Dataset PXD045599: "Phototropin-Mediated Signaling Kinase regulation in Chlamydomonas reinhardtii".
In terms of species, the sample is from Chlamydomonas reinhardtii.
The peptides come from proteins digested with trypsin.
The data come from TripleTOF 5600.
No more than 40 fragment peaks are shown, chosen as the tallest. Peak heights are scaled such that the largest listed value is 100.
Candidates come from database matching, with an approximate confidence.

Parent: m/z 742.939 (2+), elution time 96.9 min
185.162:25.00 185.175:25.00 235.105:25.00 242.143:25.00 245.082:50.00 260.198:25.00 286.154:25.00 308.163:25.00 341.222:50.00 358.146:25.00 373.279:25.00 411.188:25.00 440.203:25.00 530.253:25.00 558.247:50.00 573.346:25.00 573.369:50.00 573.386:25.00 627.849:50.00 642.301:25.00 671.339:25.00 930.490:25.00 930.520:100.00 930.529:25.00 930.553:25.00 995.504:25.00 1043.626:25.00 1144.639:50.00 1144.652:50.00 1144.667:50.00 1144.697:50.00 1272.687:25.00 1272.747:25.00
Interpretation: VLQTLDEIAELLK, firm
Modified residues: none
Elemental formula: C67H117N15O22
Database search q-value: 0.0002
Protein match: EF-hand domain-containing protein (CHLRE_01g016300v5, A0A2K3E5V6)
Organism: Chlamydomonas reinhardtii
Peak assignments: a2 at 185.162, y2 at 260.198, b3 at 341.222, y3 at 373.279, y5 at 573.369, y11-18^2 at 627.849, y8 at 930.520, y10 at 1144.652, y11 at 1272.687